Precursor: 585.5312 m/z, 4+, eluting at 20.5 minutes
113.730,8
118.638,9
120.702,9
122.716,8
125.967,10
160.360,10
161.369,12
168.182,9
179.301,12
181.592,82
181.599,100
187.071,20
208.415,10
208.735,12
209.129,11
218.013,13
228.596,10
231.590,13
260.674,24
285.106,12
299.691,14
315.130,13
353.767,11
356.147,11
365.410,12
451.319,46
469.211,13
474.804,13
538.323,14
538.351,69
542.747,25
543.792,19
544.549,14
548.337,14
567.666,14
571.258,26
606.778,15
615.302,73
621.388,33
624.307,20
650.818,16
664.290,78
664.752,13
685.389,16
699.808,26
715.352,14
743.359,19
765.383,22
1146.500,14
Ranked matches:
1. (tmtpro)-RHS(ph)GDFGADAQGAM(ox)SK(tmtpro)	99%
Modifications: a TMTpro tag on the N-terminus, phosphorylation on S3, oxidation on M14 and a TMTpro tag on K16
Share of listed intensity explained: 49%
Bonds covered: 10 of 15
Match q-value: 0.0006
Protein: Myoglobin (Mb, P04247)
Residues: 119-134
Measured neutral mass: 2338.096 Da
Order taken from the database: R1-H2, S3-D5, Q11-A13
Annotated peaks:
mz,ion
187.071,AD internal
260.674,y(2)-H2O++
299.691,b(2)++
315.130,DAQ internal
451.319,y(1)+
469.211,b(5)++
538.351,y(2)+
542.747,b(6)++
571.258,b(7)++
606.778,b(8)++
615.302,b(9)-H3PO4++
621.388,y(3)-CH4SO+
650.818,b(10)-H3PO4++
664.290,b(9)++
685.389,y(3)+
699.808,b(10)++
743.359,b(12)-H3PO4++

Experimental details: Sample source (organism): Mus musculus. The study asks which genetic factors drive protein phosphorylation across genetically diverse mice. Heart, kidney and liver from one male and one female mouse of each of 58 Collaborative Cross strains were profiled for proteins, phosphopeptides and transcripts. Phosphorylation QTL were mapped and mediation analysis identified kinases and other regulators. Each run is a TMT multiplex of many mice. Urea lysis, reduction/alkylation, Lys-C/trypsin digestion, TMT16plex (heart, kidney) or TMT11plex (liver) labelling with pooled reference channel, Fe-NTA phosphopeptide enrichment; nanoLC on Orbitrap Eclipse/Lumos, SPS-MS3, FAIMS. The sample: strain: Collaborative Cross strains (mixed in multiplex); material: heart; treatment: fasted 6 hours; extract: Fe-NTA phosphopeptide enrichment; multiplexed samples: male and female mice of 58 Collaborative Cross strains plus pooled reference. Protein digestion was performed with trypsin. Which fragmentation method? HCD.